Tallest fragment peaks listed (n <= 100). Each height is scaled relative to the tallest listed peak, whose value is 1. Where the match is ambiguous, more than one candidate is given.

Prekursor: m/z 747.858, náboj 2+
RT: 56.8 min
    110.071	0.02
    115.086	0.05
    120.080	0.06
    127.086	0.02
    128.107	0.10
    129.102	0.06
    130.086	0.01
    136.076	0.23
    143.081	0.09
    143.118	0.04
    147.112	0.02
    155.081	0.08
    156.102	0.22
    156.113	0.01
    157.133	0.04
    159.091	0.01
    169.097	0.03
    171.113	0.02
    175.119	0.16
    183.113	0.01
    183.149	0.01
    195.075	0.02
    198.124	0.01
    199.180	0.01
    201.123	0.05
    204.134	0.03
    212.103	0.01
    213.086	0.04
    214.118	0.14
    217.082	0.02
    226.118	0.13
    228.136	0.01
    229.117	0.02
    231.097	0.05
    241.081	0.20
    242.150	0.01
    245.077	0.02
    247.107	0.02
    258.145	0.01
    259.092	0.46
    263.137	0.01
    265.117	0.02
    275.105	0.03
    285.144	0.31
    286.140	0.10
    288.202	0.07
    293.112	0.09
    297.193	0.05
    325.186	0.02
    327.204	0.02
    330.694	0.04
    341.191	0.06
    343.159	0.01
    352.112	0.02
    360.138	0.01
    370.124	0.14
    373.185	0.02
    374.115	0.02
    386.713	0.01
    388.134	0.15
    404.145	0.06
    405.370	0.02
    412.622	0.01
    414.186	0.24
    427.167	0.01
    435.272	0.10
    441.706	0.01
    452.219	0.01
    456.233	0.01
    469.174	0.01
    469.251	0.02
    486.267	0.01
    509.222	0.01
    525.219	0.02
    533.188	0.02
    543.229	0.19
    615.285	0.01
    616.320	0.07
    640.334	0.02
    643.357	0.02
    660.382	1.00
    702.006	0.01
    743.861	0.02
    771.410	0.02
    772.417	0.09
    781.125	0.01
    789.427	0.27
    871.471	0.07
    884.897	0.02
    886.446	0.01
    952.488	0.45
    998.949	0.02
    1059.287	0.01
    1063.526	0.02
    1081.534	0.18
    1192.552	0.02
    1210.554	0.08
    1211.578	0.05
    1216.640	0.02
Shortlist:
#1 (ac)-LEEEYEPQFLR (99%)
Modified residues: acetylation on the N-terminus | Intensity explained: 72% | Bond coverage: 9 of 10 | Neutral mass: 1493.701 Da
Assigned peaks: immonium F at 120.080 | a1 at 128.107 | immonium Y at 136.076 | b1 at 156.102 | y1 at 175.119 | internal-PQ-CO at 198.124 | internal-PQ at 226.118 | internal-EE-CO at 231.097 | internal-EE-H2O at 241.081 | internal-EE at 259.092 | internal-EY-CO at 265.117 | internal-EY-H2O at 275.105 | b2 at 285.144 | y2 at 288.202 | internal-EY at 293.112 | y5++ at 330.694 | internal-EEE-H2O at 370.124 | internal-PQF at 373.185 | internal-EEE at 388.134 | b3 at 414.186 | y3 at 435.272 | internal-PQFL at 486.267 | b4-H2O at 525.219 | b4 at 543.229 | y5-NH3 at 643.357 | y5 at 660.382 | y6-H2O at 771.410 | y6 at 789.427 | y7 at 952.488 | y8-H2O at 1063.526 | y8 at 1081.534 | y9-H2O at 1192.552

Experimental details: Derived from Homo sapiens. Which fragmentation method? HCD.